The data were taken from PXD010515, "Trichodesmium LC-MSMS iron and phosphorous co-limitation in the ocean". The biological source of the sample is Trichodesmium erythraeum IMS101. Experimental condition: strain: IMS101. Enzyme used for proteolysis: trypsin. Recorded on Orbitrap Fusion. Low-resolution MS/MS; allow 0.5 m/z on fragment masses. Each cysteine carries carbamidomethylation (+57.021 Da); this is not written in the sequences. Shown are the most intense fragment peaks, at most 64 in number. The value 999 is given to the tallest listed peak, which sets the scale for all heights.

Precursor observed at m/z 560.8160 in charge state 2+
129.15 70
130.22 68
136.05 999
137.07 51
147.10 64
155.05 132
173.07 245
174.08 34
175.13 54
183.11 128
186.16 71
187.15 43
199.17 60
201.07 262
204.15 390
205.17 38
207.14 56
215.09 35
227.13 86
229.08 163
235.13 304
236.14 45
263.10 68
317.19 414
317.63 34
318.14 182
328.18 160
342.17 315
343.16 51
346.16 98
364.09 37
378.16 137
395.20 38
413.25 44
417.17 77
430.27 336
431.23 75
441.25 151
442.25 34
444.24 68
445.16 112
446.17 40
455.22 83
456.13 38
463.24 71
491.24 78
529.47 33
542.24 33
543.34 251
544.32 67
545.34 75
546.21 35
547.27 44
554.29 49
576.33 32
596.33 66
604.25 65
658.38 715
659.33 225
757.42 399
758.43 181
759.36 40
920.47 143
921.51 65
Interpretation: EAYVDILLGK, 99%
Modified residues: none
Molecular formula: C52H85N11O16
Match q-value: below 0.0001
Source protein: Phosphate-binding protein (Tery_3537, Q10YQ0)
Position in protein: 136-145
Observed mass: 1119.617 Da
Order not shown by the fragments: E1-A2
Ions assigned:
m/z 147.10: y1
m/z 204.15: y2
m/z 317.19: y3
m/z 430.27: y4
m/z 543.34: y5
m/z 658.38: y6
m/z 757.42: y7
m/z 920.47: y8
m/z 201.07: b2
m/z 364.09: b3
m/z 463.24: b4
m/z 129.15: y1-H2O
m/z 186.16: y2-H2O
m/z 413.25: y4-NH3
m/z 183.11: b2-H2O
m/z 346.16: b3-H2O
m/z 445.16: b4-H2O
m/z 173.07: a2
m/z 136.05: Y immonium
m/z 431.23: y4+i
m/z 544.32: y5+i
m/z 659.33: y6+i
m/z 758.43: y7+i
m/z 921.51: y8+i